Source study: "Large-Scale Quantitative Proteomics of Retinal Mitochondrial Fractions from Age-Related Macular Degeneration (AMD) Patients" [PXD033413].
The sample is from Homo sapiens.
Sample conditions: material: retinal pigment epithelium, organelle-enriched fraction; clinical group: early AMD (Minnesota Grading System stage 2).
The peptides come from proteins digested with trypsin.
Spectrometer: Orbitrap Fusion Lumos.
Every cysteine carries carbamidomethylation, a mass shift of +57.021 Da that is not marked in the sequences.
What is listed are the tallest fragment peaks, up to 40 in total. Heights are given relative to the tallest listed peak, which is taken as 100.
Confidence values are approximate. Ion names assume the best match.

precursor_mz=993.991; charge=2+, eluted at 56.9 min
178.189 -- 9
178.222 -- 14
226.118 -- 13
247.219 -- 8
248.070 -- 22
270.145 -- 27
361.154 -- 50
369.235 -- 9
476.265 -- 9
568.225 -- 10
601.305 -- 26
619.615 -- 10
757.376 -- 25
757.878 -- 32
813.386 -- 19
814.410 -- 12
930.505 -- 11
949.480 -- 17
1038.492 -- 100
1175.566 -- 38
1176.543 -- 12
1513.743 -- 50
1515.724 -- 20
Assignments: 601.305 is y6, 813.386 is y8, 1038.492 is y10, 1175.566 is y11, 1513.743 is y14, 757.376 is y14++, 248.070 is b2, 361.154 is b3, 949.480 is b8, 814.410 is b15++, 226.118 is internal-PQ, 476.265 is internal-PQLH, 757.878 is y14++ iso1
Sequence: SCLLPQLHPQPDSGPQGR (0.90)
PTMs: only the fixed ones; Intensity explained: 76%; Cleavages seen: 8 of 17; Measured neutral mass: 1985.967 Da; Order not fixed by the main ion series: S1-C2, P5-L7, P9-Q10, P11-D12, S13-P15, Q16-R18